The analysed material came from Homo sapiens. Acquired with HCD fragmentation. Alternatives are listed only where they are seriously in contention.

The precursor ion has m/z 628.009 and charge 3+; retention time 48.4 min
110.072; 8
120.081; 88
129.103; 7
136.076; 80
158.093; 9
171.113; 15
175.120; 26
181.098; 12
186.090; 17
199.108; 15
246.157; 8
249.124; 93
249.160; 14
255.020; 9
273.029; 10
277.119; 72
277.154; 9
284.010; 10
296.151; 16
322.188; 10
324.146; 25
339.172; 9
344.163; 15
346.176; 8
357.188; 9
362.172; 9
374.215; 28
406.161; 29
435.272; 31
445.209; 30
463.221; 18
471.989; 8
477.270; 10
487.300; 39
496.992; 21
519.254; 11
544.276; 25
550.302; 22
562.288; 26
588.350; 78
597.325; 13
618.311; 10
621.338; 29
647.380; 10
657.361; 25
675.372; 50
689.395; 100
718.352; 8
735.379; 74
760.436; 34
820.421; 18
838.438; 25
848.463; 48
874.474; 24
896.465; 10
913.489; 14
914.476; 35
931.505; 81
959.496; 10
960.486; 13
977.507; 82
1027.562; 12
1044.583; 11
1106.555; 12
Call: PTYTVLYLGNATTIQAR 99%
Elemental formula: C85H136N22O26; Theoretical neutral mass: 1880.9996 Da; Source protein: Protein FAM43A (FAM43A, Q8N2R8); Protein positions: 68-84; Precursor neutral mass: 1881.005 Da; Stretches of unproven order: P1-T2
Labelled peaks: 136.076 = Y immonium; 158.093 = y1-NH3; 171.113 = a2; 175.120 = y1; 181.098 = b2-H2O; 199.108 = b2; 246.157 = y2; 249.160 = int(LY-CO); 277.154 = int(LY); 344.163 = b3-H2O; 357.188 = y3-NH3; 362.172 = b3; 374.215 = y3; 445.209 = b4-H2O; 463.221 = b4; 477.270 = int(YTVL); 487.300 = y4; 544.276 = b5-H2O; 562.288 = b5; 588.350 = y5; 647.380 = a6; 657.361 = b6-H2O; 675.372 = b6; 689.395 = y6; 760.436 = y7; 820.421 = b7-H2O; 838.438 = b7; 874.474 = y8; 913.489 = y9-H2O; 914.476 = y9-NH3; 931.505 = y9; 1027.562 = y10-NH3; 1044.583 = y10